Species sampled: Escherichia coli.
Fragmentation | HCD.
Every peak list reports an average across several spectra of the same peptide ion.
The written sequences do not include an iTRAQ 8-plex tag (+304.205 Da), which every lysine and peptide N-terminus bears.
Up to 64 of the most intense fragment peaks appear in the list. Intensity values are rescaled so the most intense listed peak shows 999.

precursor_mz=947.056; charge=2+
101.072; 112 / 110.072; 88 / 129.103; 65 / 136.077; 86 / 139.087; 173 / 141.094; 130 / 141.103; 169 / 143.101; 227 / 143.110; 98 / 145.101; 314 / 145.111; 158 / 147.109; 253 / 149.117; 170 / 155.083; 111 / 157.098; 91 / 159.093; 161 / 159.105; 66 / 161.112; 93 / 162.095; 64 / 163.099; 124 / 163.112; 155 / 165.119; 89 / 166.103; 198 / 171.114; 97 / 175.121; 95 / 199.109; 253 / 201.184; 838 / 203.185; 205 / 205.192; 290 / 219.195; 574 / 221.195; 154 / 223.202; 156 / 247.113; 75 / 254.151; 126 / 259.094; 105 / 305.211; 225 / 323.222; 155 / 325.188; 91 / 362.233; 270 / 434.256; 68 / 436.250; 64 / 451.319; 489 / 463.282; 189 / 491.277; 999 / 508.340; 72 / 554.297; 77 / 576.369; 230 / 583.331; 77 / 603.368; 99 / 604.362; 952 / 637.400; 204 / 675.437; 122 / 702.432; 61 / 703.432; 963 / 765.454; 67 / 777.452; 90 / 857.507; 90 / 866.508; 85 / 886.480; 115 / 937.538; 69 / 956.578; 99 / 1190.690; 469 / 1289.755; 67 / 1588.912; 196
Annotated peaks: y1 +K at 451.32, y2 +W at 637.40, y3 +Q at 765.45, y4 +T at 866.51, y5 +A at 937.54, y8 +PGV at 1190.69, y9 +V at 1289.76, b1 +G at 362.23, b2 +E at 491.28, b3 +I at 604.36, b4 +V at 703.43, b6 +PG at 857.51, b7 +V at 956.58, a2 at 463.28, a3 at 576.37, a4 at 675.44, internal GV-CO at 129.10, internal PG at 155.08, internal GV at 157.10, internal VA at 171.11, internal VPG at 254.15, internal PGVA at 325.19, internal PGVATQ at 554.30, imm(Q) at 101.07, imm(W) at 159.09, tag ion at 305.21
Proposed sequence: GEIVPGVATQWK [very strong]
PTMs: only the fixed ones
Formula: C73[13C]14H141N21[15N]2O23
Intensity explained: 50%
Backbone bonds with an ion: 10 of 11
Order taken from the database: P5-G6